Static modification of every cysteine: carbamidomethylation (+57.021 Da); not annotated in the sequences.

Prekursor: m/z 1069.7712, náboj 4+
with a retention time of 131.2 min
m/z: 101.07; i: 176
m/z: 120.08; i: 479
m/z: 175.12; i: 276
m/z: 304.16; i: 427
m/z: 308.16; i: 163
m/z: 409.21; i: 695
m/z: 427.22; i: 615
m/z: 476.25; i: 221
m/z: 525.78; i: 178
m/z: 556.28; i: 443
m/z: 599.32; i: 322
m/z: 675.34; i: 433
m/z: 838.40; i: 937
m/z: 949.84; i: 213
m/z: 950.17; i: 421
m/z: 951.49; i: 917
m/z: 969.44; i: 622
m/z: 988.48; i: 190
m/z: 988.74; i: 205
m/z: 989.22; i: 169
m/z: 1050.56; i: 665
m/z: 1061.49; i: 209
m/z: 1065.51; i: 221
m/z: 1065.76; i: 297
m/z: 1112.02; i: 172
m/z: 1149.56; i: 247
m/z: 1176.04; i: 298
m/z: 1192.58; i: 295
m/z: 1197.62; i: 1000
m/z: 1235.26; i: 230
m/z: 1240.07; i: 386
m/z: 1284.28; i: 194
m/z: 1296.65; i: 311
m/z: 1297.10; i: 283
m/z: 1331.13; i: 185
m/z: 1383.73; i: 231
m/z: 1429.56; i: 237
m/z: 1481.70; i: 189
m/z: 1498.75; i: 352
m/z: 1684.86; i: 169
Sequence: [Gln->pyro-Glu]-QTITFQECAHDDARPALPSTQQLSVDSVFVLYNKEER
Estimated probability: 90%
Mods: cyclisation to pyroglutamate on the N-terminus
Precursor mass error: +0.3 ppm
Matched intensity: 87%
Backbone bonds with an ion: 18 of 36
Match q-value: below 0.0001
Source protein: Nidogen-1 (Nid1, P10493)
Species: Mus musculus
Measured neutral mass: 4275.056 Da
Ion assignments: 101.07 (imm. Q) | 120.08 (imm. F) | 175.12 (y1) | 304.16 (y2) | 308.16 (b3-H2O) | 409.21 (b4-H2O) | 427.22 (b4) | 476.25 (y7++) | 525.78 (y8++) | 556.28 (b5-H2O) | 599.32 (y9++) | 675.34 (y5) | 838.40 (y6) | 949.84 (y25+++) | 950.17 (y25+++ isotope) | 951.49 (y7) | 969.44 (b17++) | 988.48 (y34++++) | 988.74 (y34++++ isotope) | 1050.56 (y8) | 1061.49 (b19++) | 1065.51 (parent-NH3++++) | 1065.76 (parent-NH3++++ isotope) | 1112.02 (b20++) | 1176.04 (b21++) | 1197.62 (y9) | 1240.07 (b22++) | 1331.13 (b24-H2O++) | 1383.73 (y11) | 1429.56 (b12) | 1498.75 (y12) | 1684.86 (y14)

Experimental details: Organism(s): Mus musculus. The proteins were cleaved with trypsin.